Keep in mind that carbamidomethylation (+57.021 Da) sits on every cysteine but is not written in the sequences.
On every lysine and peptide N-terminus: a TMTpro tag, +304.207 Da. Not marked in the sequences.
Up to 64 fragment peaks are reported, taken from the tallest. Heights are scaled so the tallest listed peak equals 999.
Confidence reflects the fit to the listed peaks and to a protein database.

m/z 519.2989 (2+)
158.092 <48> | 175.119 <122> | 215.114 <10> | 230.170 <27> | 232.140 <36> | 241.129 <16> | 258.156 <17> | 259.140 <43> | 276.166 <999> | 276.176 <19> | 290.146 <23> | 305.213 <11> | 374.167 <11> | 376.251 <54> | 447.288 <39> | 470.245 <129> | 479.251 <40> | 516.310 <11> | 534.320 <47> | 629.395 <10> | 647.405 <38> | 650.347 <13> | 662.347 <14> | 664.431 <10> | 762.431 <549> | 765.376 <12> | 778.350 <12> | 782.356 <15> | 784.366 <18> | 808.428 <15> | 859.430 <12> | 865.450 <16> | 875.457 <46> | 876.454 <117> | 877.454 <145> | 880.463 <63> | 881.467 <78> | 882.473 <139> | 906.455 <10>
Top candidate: AASLDTR
How sure: very strong, 99%
Elemental formula: C37[13C]7H77N11[15N]2O15
Matched intensity: 66%
Bond coverage: 6 of 6
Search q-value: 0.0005
From protein: Voltage-dependent calcium channel beta subunit-associated regulatory protein (CBARP, Q8N350)
Observed mass: 1036.583 Da
Order not fixed by the main ion series: none
Ions assigned:
158.092 <48> (y1-NH3) | 175.119 <122> (y1) | 215.114 <10> (unknown) | 230.170 <27> (unknown) | 232.140 <36> (unknown) | 241.129 <16> (unknown) | 258.156 <17> (y2-H2O) | 259.140 <43> (y2-NH3) | 276.166 <999> (y2) | 276.176 <19> (unknown) | 290.146 <23> (unknown) | 305.213 <11> (whole tag) | 374.167 <11> (y3-NH3) | 376.251 <54> (b1) | 447.288 <39> (b2) | 470.245 <129> (unknown) | 479.251 <40> (unknown) | 516.310 <11> (b3-H2O) | 534.320 <47> (b3) | 629.395 <10> (b4-H2O) | 647.405 <38> (b4) | 650.347 <13> (unknown) | 662.347 <14> (y6) | 664.431 <10> (unknown) | 762.431 <549> (b5) | 765.376 <12> (unknown) | 778.350 <12> (unknown) | 782.356 <15> (unknown) | 784.366 <18> (unknown) | 808.428 <15> (unknown) | 859.430 <12> (unknown) | 865.450 <16> (unknown) | 875.457 <46> (unknown) | 876.454 <117> (unknown) | 877.454 <145> (unknown) | 880.463 <63> (unknown) | 881.467 <78> (unknown) | 882.473 <139> (unknown) | 906.455 <10> (unknown)

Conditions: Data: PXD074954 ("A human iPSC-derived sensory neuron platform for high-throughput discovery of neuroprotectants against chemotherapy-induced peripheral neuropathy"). Species of origin: Homo sapiens. Sample conditions: run type: fraction series; extract: Fe-NTA phosphopeptide enrichment; fraction: 19. Protease for the digest: trypsin. Instrument: Orbitrap Ascend; fragmentation: HCD.